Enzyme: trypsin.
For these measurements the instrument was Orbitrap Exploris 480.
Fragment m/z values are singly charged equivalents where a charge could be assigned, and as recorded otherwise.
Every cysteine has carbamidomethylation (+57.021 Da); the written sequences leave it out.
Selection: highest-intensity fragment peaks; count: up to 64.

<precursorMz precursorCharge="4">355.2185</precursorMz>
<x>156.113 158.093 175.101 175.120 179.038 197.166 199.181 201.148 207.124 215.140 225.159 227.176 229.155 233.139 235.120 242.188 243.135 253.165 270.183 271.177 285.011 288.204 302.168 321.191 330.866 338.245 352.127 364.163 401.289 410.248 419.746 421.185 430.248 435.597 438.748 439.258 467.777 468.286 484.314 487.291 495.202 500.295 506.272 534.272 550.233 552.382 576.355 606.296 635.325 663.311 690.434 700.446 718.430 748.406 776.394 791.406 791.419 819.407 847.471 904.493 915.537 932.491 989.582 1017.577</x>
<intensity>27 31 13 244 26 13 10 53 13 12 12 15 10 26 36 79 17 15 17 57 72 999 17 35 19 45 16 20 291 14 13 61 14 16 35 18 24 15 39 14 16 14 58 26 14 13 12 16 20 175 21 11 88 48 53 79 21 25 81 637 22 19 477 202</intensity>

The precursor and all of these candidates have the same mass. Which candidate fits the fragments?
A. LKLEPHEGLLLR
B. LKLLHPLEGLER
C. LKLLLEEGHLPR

A (LKLEPHEGLLLR). b and y ion matches: 13 for A, 3 for B and 3 for C.

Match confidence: confident, 99%
Explained peaks: 175.12 y1, 288.20 y2, 401.29 y3, 201.15 y3++, 467.78 y8++, 435.60 y11+++, 242.19 b2, 484.31 b4, 718.43 b6, 847.47 b7, 904.49 b8, 302.17 b8+++, 1017.58 b9, 158.09 y1-NH3, 271.18 y2-NH3, 410.25 y7-H2O++, 225.16 b2-NH3, 338.25 b3-NH3, 690.43 a6, 989.58 a9, 199.18 LL-CO internal, 207.12 PH-CO internal, 215.14 LE-CO internal, 227.18 LL internal, 235.12 PH internal, 243.14 LE internal, 364.16 EPH internal, 421.19 PHEG internal, 468.29 KLEP internal, 534.27 PHEGL internal